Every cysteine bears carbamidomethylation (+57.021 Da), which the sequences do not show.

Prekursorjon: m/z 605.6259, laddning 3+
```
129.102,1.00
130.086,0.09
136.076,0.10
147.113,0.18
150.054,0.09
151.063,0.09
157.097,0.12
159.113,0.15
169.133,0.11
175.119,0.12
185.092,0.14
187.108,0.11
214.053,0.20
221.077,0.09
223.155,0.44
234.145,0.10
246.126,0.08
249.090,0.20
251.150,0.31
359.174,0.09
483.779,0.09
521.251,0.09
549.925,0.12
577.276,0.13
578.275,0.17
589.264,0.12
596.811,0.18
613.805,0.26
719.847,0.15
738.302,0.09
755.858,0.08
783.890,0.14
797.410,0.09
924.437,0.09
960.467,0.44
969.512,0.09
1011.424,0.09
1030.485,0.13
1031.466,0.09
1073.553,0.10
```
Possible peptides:
1. TM[Oxidation]KPDPVGAKDYFKDS - 0.90
Intensity explained: 22%; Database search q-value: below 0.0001; Protein: thioredoxin-dependent peroxiredoxin (100116729, A0A7M7LLE0); Location: 180-195; Observed mass: 1813.856 Da; Stretches of unproven order: T1-M2, P4-D5, P6-V7, G8-K14, D15-S16
Fragment ions:
mz,ion
136.076,imm. Y
185.092,b2-CH4SO
221.077,y2
249.090,b2
359.174,b3-H2O
589.264,b5
613.805,y11²⁺
719.847,y13²⁺
783.890,y14²⁺
1030.485,y9

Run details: Biological source: Nasonia vitripennis. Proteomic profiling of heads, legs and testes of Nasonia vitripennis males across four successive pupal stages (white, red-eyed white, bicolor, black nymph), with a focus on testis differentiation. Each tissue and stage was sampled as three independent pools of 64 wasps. Digestion enzyme: trypsin. Instrument: Q Exactive HF.